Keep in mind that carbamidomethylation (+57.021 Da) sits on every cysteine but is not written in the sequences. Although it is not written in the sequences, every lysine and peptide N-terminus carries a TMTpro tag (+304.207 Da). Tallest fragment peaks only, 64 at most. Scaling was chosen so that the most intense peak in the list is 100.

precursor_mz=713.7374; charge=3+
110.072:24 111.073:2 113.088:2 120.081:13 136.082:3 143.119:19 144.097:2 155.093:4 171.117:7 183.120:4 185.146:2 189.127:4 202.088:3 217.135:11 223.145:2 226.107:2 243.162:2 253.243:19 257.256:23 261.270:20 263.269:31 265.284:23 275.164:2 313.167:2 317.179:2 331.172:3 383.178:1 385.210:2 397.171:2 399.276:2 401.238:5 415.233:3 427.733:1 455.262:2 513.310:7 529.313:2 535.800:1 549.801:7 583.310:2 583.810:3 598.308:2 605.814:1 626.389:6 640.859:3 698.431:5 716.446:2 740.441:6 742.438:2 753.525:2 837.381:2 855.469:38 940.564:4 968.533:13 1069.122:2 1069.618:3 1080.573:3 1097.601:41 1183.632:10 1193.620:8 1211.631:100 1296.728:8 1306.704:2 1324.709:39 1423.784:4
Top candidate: AHLNDIENIVPFLGIGL
Conf.: secure
Other contenders: none close
Modified residues: only the fixed ones | Error: -7.3 ppm | Matched intensity: 57% | Bond coverage: 10 of 16 | Stretches of unproven order: A1-H2, P11-I15, G16-L17
Assigned peaks: {"Imm-H": 110.07, "Imm-F": 120.08, "y2": 189.13, "PFLG internal": 415.23, "b2": 513.31, "b3": 626.39, "y7": 716.45, "b4": 740.44, "b5": 855.47, "b6": 968.53, "b7-NH3": 1080.57, "b7": 1097.60, "a8": 1183.63, "b8-H2O": 1193.62, "b8": 1211.63, "a9": 1296.73, "b9-H2O": 1306.70, "b9": 1324.71, "b10": 1423.78}

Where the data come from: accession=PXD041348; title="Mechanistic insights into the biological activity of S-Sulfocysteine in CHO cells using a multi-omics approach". Sample organism: Cricetulus griseus. Sample conditions: run type: fraction series; strain: CHO-K1 GS; material: cells; extract: tryptic peptides, high pH reversed-phase fraction; fraction: fraction 3. Proteolysis: trypsin. The experiment used timsTOF Pro as its mass spectrometer.